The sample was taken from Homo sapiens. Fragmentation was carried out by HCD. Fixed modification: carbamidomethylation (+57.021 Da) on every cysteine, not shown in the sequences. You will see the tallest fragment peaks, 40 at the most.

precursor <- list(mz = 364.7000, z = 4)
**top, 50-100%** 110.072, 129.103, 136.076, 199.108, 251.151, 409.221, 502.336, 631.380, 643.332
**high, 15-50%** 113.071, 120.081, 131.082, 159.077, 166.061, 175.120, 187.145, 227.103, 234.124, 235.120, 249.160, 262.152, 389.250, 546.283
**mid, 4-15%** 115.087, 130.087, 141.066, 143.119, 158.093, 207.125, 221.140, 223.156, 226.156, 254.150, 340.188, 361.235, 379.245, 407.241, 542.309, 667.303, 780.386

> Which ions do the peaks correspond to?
[(110.072, "immonium H"), (120.081, "immonium F"), (131.082, "a(2)"), (136.076, "immonium Y"), (141.066, "b(2)-H2O"), (158.093, "y(1)-NH3"), (159.077, "b(2)"), (175.120, "y(1)"), (207.125, "int. HP-CO"), (223.156, "int. LH-CO"), (235.120, "int. HP"), (251.151, "int. LH"), (254.150, "b(3)-H2O"), (262.152, "y(2)"), (379.245, "int. KLH"), (407.241, "b(7)^2"), (409.221, "y(3)"), (542.309, "int. YKLH"), (546.283, "y(4)"), (643.332, "y(5)"), (780.386, "y(6)")]

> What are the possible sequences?
GTLYKLHPHFSR
Confidence: good, 90%

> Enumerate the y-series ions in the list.
y1, y2, y3, y4, y5 and y6.

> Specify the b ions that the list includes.
b2 and b7.

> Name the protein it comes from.
Hexokinase HKDC1 (HKDC1, Q2TB90), residues 861 to 872 (other genes whose proteins hold it: 1).